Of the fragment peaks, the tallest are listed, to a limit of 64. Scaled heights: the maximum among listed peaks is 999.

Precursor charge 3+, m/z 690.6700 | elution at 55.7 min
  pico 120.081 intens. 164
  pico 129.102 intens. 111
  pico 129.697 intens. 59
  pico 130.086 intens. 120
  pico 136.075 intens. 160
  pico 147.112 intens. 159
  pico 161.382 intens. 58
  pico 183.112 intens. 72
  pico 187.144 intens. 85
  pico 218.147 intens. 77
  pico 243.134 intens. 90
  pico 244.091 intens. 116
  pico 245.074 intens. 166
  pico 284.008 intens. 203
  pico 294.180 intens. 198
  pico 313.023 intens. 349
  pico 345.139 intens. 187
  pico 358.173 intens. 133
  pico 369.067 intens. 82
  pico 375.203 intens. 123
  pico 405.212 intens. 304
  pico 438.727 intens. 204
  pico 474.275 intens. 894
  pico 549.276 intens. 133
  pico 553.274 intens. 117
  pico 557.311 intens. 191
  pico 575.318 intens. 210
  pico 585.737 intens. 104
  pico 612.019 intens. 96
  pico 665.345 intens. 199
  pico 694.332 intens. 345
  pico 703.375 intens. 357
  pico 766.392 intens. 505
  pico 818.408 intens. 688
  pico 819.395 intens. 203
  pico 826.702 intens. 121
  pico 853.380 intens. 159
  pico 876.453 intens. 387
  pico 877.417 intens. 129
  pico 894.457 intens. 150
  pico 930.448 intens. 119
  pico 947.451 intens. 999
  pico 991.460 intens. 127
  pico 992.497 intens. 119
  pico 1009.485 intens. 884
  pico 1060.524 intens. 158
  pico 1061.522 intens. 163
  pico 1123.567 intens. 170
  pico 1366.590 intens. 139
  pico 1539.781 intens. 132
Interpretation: [Acetyl]-GYLVTQDELDQTLEEFK
Posterior probability: 0.90
Molecular formula: C92H140N20O34
Theoretical neutral mass: 2068.9841 Da
Share of listed intensity explained: 41%
Source protein: DNA-directed RNA polymerases I, II, and III subunit RPABC1 (POLR2E, P19388)
Precursor neutral mass: 2068.988 Da
Order taken from the database: G1-D7, E8-L9, L13-E15
Explained peaks:
- 147.112: y1 +K
- 294.180: y2 +F
- 665.345: y5 +LEE
- 766.392: y6 +T
- 894.457: y7 +Q
- 1009.485: y8 +D
- 819.395: b7
- 1061.522: b9 +EL
- 129.102: y1-18
- 130.086: y1-17
- 405.212: y3-18
- 876.453: y7-18
- 877.417: y7-17
- 438.727: y7-18^2+
- 991.460: y8-18
- 553.274: y9-17^2+
- 358.173: b3-18
- 345.139: internal TQD
- 120.081: Imm-F
- 136.075: Imm-Y

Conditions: The sample comes from Homo sapiens. Proteolysis was carried out with trypsin. MS2 fragmentation method: HCD.